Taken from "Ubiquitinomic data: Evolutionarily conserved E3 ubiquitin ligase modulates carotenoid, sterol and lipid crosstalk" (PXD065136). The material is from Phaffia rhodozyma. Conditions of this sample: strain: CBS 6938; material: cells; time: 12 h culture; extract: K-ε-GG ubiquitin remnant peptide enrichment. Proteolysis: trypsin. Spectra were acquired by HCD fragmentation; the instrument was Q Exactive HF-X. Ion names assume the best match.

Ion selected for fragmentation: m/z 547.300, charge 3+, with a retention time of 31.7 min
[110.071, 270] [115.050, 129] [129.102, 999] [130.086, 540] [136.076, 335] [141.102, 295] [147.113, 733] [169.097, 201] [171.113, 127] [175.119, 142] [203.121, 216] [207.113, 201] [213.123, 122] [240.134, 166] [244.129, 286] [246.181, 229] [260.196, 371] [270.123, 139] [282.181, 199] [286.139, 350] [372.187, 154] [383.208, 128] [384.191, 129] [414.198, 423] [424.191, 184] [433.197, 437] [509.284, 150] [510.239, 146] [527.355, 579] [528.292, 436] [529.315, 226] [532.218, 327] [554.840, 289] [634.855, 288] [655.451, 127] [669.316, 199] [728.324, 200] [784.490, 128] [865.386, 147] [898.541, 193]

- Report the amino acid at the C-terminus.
  That is lysine (K).

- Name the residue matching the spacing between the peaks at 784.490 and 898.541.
  The spacing of 114.051 matches asparagine (N), whose residue mass is 114.043.

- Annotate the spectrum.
  y1 +K at 147.113, y2 +V at 246.181, y5 +PAI at 527.355, y6 +K at 655.451, y7 +E at 784.490, y8 +N at 898.541, y10²⁺ +PL at 554.840, y11²⁺ +C[Carbamidomethyl] at 634.855, b2 +K[GG]E at 372.187, b3 +C[Carbamidomethyl] at 532.218, y1-H2O at 129.102, y1-NH3 at 130.086, internal-PAI at 282.181

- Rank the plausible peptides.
  K[GG]EC[Carbamidomethyl]PLNEKPAIVK (99%)

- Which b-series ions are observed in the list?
  b2 and b3.

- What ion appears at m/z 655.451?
  m/z 655.451 is due to y6, that is, the last 6 residues (KPAIVK), charge 1+.